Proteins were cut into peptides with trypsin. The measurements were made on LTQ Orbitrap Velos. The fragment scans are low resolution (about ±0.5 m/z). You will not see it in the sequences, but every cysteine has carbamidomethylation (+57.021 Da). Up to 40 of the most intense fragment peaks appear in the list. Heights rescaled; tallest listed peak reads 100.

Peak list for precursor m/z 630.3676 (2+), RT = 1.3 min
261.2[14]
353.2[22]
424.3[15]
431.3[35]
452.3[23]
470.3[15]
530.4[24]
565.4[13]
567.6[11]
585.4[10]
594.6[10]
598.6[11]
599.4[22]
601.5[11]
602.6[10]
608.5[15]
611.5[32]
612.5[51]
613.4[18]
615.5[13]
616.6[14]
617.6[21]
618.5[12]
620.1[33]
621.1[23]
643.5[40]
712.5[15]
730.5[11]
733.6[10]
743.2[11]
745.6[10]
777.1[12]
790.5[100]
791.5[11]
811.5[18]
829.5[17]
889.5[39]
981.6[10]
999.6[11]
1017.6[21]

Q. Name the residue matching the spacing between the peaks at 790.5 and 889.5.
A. It works out to 99.0, which fits valine (V) (residue mass 99.1).

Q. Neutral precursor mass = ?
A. Using (m/z − 1.00728) × 2, the mass is 1258.721 Da.

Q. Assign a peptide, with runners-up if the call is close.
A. ELGAVFLVGIGGK
Probability correct: 0.99

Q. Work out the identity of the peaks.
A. 261.2 y(3), 431.3 y(5), 530.4 y(6), 643.5 y(7), 790.5 y(8), 889.5 y(9), 1017.6 y(11), 470.3 b(5), 730.5 b(7), 829.5 b(8), 999.6 b(10), 353.2 b(4)-18, 452.3 b(5)-18, 599.4 b(6)-18, 712.5 b(7)-18, 811.5 b(8)-18, 981.6 b(10)-18, 791.5 y(8)+i

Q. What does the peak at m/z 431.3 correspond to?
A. The ion at m/z 431.3 is y(5), corresponding to the last 5 residues (GIGGK), charge 1+.

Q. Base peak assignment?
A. The peak at m/z 790.5 is the ion y(8), which here means the last 8 residues (FLVGIGGK), charge 1+.

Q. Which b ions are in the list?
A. b5, b7, b8 and b10.